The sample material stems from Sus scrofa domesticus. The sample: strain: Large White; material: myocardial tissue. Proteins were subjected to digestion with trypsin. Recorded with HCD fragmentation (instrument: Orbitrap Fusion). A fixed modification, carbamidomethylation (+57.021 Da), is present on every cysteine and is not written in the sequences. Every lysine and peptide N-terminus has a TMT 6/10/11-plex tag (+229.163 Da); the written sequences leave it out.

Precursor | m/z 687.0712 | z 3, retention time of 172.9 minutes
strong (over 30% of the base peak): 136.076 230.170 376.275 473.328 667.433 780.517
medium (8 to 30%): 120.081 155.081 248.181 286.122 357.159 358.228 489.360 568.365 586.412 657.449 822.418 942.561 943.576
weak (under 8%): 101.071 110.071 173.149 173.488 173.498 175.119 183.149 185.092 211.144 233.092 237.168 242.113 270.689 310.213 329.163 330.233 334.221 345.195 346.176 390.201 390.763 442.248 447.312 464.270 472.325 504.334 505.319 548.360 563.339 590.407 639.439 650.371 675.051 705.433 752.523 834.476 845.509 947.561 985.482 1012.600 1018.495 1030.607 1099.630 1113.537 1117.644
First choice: QPLVIYSSPGMALPK
Confidence: 99%
Next best: none found
Precursor error: -1.7 ppm
What each peak is: 101.071 = Imm-Q, 136.076 = Imm-Y, 155.081 = int. PG, 183.149 = int. PL-CO, 185.092 = int. SP, 211.144 = int. PL, 230.170 = whole tag, 237.168 = y2^2, 242.113 = int. SPG, 286.122 = int. PGM, 310.213 = int. PLV, 330.233 = a1, 357.159 = int. PGMA, 358.228 = b1, 376.275 = y1, 473.328 = y2, 568.365 = b3, 586.412 = y3, 639.439 = y4-H2O, 657.449 = y4, 667.433 = b4, 752.523 = a5, 780.517 = b5, 845.509 = y6, 942.561 = y7, 943.576 = b6, 1012.600 = b7-H2O, 1030.607 = b7, 1099.630 = b8-H2O, 1117.644 = b8
Likely co-fragmented peptide: FSVSGDYQLEDTLK [z=3] - 464.270 = b2, 489.360 = y2, 563.339 = b3, 590.407 = y3, 650.371 = b4, 705.433 = y4, 822.418 = b6, 834.476 = y5, 947.561 = y6, 985.482 = b7, 1113.537 = b8